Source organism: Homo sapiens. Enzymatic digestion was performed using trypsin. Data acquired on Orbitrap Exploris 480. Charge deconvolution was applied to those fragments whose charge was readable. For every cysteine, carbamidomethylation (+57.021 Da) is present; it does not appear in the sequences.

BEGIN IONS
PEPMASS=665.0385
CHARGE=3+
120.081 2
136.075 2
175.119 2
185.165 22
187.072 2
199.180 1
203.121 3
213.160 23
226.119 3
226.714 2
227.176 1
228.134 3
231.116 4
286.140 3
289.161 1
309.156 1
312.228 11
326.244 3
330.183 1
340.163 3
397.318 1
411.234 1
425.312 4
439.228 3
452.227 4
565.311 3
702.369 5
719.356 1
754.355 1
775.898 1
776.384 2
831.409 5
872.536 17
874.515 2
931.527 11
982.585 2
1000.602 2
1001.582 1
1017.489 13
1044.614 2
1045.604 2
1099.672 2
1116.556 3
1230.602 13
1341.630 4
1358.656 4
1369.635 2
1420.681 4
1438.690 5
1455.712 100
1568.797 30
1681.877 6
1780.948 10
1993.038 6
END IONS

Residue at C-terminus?
The residue is arginine (R).

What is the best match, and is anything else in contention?
LVVILPQNVWEHLYNR (99%)

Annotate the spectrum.
immonium Y = 136.08, y1 = 175.12, a2 = 185.17, int IL-CO = 199.18, b2 = 213.16, int PQ = 226.12, int IL = 227.18, y2 = 289.16, b3 = 312.23, int VIL = 326.24, int PQN = 340.16, a4 = 397.32, b4 = 425.31, int PQNV = 439.23, y3 = 452.23, y4 = 565.31, y5 = 702.37, y11-H2O²⁺ = 719.36, int PQNVWE = 754.36, y12-H2O²⁺ = 775.90, y12-NH3²⁺ = 776.38, y6 = 831.41, y7 = 1017.49, y8 = 1116.56, y9 = 1230.60, y10-NH3 = 1341.63, y10 = 1358.66, y11-NH3 = 1438.69, y11 = 1455.71, y12 = 1568.80, y13 = 1681.88, y14 = 1780.95

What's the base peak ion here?
At m/z 1455.712: y11, corresponding to the last 11 residues (PQNVWEHLYNR), charge 1+.

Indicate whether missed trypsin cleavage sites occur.
No site was missed.